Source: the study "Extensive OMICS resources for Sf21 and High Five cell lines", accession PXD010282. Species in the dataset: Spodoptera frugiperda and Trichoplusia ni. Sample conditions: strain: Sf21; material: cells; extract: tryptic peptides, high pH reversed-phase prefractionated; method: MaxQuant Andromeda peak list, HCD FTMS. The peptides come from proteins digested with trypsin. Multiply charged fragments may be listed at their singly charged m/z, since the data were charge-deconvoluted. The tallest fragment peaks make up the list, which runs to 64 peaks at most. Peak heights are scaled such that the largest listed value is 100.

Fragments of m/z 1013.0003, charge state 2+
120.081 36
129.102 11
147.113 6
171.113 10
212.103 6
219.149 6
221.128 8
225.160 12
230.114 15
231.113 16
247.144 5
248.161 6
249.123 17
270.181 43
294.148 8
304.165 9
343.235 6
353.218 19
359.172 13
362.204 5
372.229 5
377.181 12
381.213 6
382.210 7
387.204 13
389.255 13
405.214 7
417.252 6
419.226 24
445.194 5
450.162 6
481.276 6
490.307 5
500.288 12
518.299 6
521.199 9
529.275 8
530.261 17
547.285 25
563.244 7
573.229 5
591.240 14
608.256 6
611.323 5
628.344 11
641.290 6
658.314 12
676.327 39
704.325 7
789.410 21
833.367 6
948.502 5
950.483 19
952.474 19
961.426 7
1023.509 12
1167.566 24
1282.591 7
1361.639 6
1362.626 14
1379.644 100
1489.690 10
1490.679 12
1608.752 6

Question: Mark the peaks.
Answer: {"120.08": "Imm-F", "129.10": "y1-H2O+", "147.11": "y1+", "171.11": "b2+", "212.10": "int. TQ-H2O", "219.15": "int. VF-CO", "221.13": "int. FT-CO", "230.11": "int. TQ", "231.11": "int. FT-H2O", "247.14": "int. VF", "248.16": "y2+", "249.12": "int. FT", "270.18": "b3+", "304.17": "int. GVF", "359.17": "int. FTQ-H2O", "362.20": "y3+", "377.18": "int. FTQ", "389.26": "a4+", "405.21": "int. GVFT", "417.25": "b4+", "419.23": "y4+", "490.31": "a5+", "500.29": "b5-H2O+", "518.30": "b5+", "529.28": "y5-H2O+", "530.26": "y5-NH3+", "547.29": "y5+", "591.24": "int. PDGSAY", "628.34": "b6-H2O+", "658.31": "y6-H2O+", "676.33": "y6+", "789.41": "y7+", "952.47": "y8+", "1023.51": "y9+", "1167.57": "y11+", "1282.59": "y12+", "1361.64": "y13-H2O+", "1362.63": "y13-NH3+", "1379.64": "y13+", "1489.69": "y14-H2O+", "1490.68": "y14-NH3+", "1608.75": "y15+"}

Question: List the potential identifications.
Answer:
* LGVFTQPDGSAYIEQGNTK 99%

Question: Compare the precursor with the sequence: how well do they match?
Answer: The error is +0.5 ppm, given a calculated m/z of 1012.9998.

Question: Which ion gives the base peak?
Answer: That's y13+ at m/z 1379.644, in other words the last 13 residues (PDGSAYIEQGNTK), charge 1+.